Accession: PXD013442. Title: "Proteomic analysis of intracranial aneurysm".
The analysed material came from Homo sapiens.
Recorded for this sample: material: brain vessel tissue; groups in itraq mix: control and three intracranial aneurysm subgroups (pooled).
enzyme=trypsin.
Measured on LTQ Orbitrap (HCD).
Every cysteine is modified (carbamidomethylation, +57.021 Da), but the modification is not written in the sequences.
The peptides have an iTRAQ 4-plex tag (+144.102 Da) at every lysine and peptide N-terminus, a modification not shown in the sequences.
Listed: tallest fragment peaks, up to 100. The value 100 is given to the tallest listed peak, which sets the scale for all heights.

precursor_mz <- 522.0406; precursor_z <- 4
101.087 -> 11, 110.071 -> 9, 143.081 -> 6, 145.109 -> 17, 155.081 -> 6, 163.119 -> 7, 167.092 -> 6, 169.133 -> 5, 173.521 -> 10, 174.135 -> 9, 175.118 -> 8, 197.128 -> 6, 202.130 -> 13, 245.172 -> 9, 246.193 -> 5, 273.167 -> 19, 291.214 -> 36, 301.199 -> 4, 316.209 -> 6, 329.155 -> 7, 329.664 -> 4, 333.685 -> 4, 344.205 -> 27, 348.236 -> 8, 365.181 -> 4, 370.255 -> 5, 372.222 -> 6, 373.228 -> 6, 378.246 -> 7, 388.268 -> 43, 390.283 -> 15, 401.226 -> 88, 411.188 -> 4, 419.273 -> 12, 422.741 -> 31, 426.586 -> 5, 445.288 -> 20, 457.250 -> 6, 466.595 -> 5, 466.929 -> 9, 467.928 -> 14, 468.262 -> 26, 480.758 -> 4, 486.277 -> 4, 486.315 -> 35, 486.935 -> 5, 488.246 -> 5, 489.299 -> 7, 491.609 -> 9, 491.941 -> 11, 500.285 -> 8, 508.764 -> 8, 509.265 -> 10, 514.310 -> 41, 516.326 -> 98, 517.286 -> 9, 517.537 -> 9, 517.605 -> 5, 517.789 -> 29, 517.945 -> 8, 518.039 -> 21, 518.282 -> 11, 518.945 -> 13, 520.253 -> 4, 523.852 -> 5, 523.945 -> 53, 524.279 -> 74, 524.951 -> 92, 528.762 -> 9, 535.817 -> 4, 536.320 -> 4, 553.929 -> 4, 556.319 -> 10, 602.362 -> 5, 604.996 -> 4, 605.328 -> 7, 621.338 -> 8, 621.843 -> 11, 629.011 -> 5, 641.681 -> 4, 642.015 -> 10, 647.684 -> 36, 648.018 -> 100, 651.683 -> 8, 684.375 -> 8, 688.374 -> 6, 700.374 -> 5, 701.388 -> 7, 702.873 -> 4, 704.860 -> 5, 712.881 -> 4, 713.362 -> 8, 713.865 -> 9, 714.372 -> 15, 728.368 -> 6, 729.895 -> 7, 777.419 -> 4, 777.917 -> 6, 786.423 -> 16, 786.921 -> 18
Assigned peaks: 291.214: y1+, 388.268: y2+, 445.288: y3+, 516.326: y4+, 688.374: y6+, 422.741: y7++, 508.764: y9++, 701.388: y11++, 467.928: y11+++, 729.895: y12++, 486.935: y12+++, 786.423: y13++, 604.996: y16+++, 202.130: b1+, 273.167: b2+, 344.205: b3+, 401.226: b4+, 514.310: b5+, 684.375: b7+, 621.338: b11++, 466.595: b12+++, 523.945: b14+++, 370.255: y2-H2O+, 777.419: y13-H2O++, 174.135: a1+, 245.172: a2+, 316.209: a3+, 373.228: a4+, 486.315: a5+, 517.537: precursor-H2O++++, 517.789: precursor-NH3++++, 143.081: AA internal, 155.081: GP internal, 329.155: GDR internal, 556.319: P(ox)GP(ox)K internal, 728.368: P(ox)GP(ox)KGD internal, 145.109: intact tag, 518.039: precursor-NH3++++ isotope, 524.279: b14+++ isotope, 605.328: y16+++ isotope, 621.843: b11++ isotope, 777.917: y13-H2O++ isotope, 786.921: y13++ isotope
Peptide matches:
- GAAGLP(ox)GP(ox)KGDRGDAGPK	likely, 75%